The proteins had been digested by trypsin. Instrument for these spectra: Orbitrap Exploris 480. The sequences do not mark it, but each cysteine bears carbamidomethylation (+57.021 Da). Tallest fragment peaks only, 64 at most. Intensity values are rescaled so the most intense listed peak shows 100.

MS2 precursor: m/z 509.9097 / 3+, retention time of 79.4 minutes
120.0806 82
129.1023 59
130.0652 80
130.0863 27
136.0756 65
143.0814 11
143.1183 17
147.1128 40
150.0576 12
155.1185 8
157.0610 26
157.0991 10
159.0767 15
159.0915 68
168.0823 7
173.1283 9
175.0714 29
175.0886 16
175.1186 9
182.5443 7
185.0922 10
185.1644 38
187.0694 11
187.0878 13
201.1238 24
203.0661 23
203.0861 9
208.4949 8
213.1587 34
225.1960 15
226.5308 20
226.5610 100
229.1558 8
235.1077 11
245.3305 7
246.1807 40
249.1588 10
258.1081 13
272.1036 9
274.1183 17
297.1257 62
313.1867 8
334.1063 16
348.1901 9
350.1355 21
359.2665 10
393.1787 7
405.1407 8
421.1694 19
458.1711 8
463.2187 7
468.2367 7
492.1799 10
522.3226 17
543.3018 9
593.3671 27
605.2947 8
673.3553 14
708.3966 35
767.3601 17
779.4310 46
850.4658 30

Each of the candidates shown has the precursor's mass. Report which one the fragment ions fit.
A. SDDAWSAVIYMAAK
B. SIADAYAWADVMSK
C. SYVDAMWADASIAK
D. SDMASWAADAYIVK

SDMASWAADAYIVK, choice D. Match counts for b and y ions: 2 for A, 2 for B, 1 for C and 12 for D.

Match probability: 99%
What each peak is: 159.0915 (imm. W), 136.0756 (imm. Y), 129.1023 (y1-H2O), 779.4310 (y7), 246.1807 (y2), 147.1128 (y1), 708.3966 (y6), 850.4658 (y8), 175.0714 (a2), 593.3671 (y5), 130.0863 (y1-NH3), 203.0661 (b2), 350.1355 (int. DAY), 421.1694 (int. ADAY), 522.3226 (y4), 334.1063 (b3), 258.1081 (int. AAD), 359.2665 (y3), 492.1799 (b5), 348.1901 (int. AYI), 405.1407 (b4), 229.1558 (y2-NH3), 463.2187 (int. DAYI)